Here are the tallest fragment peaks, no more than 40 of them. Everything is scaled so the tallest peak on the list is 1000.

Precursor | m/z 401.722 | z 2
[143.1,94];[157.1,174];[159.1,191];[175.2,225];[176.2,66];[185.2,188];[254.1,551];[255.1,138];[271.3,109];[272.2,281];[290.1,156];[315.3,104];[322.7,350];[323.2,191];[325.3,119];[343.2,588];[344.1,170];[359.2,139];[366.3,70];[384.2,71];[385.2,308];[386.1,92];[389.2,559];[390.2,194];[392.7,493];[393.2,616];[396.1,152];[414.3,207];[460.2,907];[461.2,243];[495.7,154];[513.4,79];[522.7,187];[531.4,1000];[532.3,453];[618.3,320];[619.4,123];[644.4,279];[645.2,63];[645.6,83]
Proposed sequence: ASLAAVDR (prob. 0.99)
Mods: none; Molecular formula: C33H59N11O12; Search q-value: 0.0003; From protein: PCI domain-containing protein (AB1Y20_001067, A0AB34K766); Position in protein: 32-39; Taxon: Prymnesium parvum; Neutral mass: 801.429 Da
Matched peaks:
- y1-18, 157.1
- b2, 159.1
- y1, 175.2
- b3-18, 254.1
- b3, 272.2
- y2, 290.1
- y6^2, 322.7
- b4-18, 325.3
- b4, 343.2
- y7^2, 366.3
- y3, 389.2
- y3 M+1, 390.2
- precursor-18^2, 393.2
- b5, 414.3
- y4, 460.2
- y4 M+1, 461.2
- y5, 531.4
- y5 M+1, 532.3
- y6, 644.4
- y6 M+1, 645.2

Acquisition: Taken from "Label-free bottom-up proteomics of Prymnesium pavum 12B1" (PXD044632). The material is from Prymnesium parvum. Conditions of this sample: strain: 12B1; material: lyophilized cell pellet; extract: tryptic peptides (urea/SDS lysate). The enzyme used for digestion was trypsin. The mass spectrometer used was Orbitrap Fusion, with CID as the fragmentation method. Fragment masses are of low resolution, good to about 0.5 m/z.